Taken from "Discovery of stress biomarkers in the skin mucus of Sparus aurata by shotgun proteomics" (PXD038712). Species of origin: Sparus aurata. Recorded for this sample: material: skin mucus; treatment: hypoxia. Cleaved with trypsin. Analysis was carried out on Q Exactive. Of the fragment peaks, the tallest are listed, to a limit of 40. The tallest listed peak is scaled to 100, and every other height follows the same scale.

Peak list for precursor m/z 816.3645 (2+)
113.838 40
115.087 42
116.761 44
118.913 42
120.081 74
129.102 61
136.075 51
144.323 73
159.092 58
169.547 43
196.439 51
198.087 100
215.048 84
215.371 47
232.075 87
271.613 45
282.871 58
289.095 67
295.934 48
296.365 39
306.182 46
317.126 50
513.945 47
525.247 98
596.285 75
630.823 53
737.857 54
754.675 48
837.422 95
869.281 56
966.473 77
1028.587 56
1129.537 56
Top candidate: AC(+57.02)GVDYELQAFC(+57.02)AK (confidence 0.99)
Modifications: carbamidomethylation on C2 and carbamidomethylation on C12
Molecular formula: C70H106N18O23S2
Monoisotopic mass: 1630.7120 Da
Explained intensity: 40%
Protein: Arrestin beta 2 (ARRB2, A0A671XFR6)
Residues: 154-167
Protein's organism: Sparus aurata
Order taken from the database: A1-C2, V4-D5, L8-Q9, F11-K14
Interpreted peaks: 120.08: immonium F, 129.10: y1-H2O, 136.08: immonium Y, 232.08: b2, 289.10: b3, 317.13: int(C(+57.02)GV), 525.25: y4, 596.29: y5, 837.42: y7, 966.47: y8, 1129.54: y9